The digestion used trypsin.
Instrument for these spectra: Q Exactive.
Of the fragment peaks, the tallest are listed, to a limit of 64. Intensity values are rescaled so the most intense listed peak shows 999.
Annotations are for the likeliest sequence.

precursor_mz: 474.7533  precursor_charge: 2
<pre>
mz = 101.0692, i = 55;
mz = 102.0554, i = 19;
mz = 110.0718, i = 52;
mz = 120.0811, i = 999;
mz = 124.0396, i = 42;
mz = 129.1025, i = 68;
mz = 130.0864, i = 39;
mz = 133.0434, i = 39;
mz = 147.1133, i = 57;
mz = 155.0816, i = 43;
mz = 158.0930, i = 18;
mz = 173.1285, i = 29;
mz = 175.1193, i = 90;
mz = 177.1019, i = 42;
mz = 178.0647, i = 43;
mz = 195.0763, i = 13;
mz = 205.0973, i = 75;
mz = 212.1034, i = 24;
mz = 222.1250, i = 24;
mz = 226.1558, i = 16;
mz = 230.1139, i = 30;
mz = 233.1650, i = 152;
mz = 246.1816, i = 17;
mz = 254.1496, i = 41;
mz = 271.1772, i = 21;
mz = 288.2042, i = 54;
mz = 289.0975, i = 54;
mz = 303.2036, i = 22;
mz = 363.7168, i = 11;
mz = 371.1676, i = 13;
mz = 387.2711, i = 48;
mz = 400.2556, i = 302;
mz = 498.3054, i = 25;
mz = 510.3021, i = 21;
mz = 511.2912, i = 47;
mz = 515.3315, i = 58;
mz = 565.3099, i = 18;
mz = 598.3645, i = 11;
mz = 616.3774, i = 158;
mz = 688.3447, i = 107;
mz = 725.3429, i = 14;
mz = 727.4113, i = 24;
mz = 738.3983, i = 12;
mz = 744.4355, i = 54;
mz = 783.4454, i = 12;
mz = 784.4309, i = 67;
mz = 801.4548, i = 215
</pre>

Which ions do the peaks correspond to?
147.11 -> y_1 +K, 246.18 -> y_2 +V, 303.20 -> y_3 +G, 400.26 -> y_4 +P, 688.34 -> y_6 +C[Carbamidomethyl]Q, 129.10 -> y_1-H2O, 130.09 -> y_1-NH3, 511.29 -> y_5-NH3, 233.17 -> a_2, 155.08 -> PG internal, 254.15 -> PGV internal, 289.10 -> C[Carbamidomethyl]Q internal, 120.08 -> imm F, 133.04 -> imm C(cam)

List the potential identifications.
FLC[Carbamidomethyl]QPGVK
Reliability: 0.99
Other possibilities: none found
Another precursor seems to contribute: FGQTQVLR, charge 2, m/z 474.77; its peaks: 175.12 -> y_1, 205.10 -> b_2, 288.20 -> y_2, 387.27 -> y_3, 515.33 -> y_4, 616.38 -> y_5, 744.44 -> y_6, 801.45 -> y_7